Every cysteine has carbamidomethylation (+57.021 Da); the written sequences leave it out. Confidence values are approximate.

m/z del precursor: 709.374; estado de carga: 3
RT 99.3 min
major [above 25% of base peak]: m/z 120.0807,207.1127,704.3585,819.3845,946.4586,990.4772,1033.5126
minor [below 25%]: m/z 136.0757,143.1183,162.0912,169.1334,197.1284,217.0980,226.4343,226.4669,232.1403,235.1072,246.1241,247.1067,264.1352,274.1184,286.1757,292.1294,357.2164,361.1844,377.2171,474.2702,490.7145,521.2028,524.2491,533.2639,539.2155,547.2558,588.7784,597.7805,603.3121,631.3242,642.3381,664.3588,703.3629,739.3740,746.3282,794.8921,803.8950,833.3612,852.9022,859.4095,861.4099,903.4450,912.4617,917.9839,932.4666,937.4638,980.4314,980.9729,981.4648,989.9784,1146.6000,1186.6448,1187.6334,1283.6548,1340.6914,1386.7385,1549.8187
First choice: QYYTVFDRANNKVGLAPVA (prob. 60%)
Neutral mass: 2125.100 Da
Ion assignments:
imm(F)	120.0807
imm(Y)	136.0757
a2	264.1352
b2-H2O	274.1184
y3	286.1757
b2	292.1294
y4	357.2164
b4-NH3	539.2155
precursor-H2O^3	703.3629
b16-NH3^2	912.4617
y17^2	917.9839

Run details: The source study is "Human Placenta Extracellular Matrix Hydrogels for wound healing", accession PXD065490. Organism of origin: Homo sapiens. Placental ECM proteins extracted, trypsin digested, C18 desalted; label-free reverse-phase nanoLC (Vanquish Neo) on Orbitrap Exploris 480 with FAIMS Pro. Sample conditions: material: decellularized placental extracellular matrix. Proteolysis: trypsin. The spectra were recorded on Orbitrap Exploris 480.